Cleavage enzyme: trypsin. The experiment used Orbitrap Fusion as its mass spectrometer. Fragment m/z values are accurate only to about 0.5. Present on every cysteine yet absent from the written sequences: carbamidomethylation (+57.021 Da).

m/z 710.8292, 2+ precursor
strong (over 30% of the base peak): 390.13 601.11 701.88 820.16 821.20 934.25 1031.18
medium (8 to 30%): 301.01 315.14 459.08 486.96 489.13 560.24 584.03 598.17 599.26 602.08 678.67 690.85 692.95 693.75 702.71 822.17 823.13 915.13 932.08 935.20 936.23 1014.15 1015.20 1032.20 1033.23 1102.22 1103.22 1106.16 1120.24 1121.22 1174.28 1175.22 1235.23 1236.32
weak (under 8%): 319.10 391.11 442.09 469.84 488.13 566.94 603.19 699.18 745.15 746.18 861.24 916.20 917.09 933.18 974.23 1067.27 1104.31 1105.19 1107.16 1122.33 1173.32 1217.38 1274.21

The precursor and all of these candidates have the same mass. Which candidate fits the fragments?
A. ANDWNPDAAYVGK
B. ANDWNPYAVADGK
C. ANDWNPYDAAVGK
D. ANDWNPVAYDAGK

Final answer: B, ANDWNPYAVADGK.

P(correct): 99%
Fragment assignments: b3 at 301.01 | y3 at 319.10 | y4 at 390.13 | y4+i at 391.11 | a4 at 459.08 | b4-17 at 469.84 | b4 at 486.96 | y5 at 489.13 | y6 at 560.24 | b5-17 at 584.03 | b5 at 601.11 | b5+i at 602.08 | precursor-18(2+) at 701.88 | y8 at 820.16 | y8+i at 821.20 | b7 at 861.24 | b8-17 at 915.13 | b8 at 932.08 | b8+i at 933.18 | y9 at 934.25 | y9+i at 935.20 | b9-17 at 1014.15 | b9-17+i at 1015.20 | b9 at 1031.18 | b9+i at 1032.20 | b10 at 1102.22 | y10 at 1120.24 | y10+i at 1121.22 | y11 at 1235.23 | y11+i at 1236.32 | b12 at 1274.21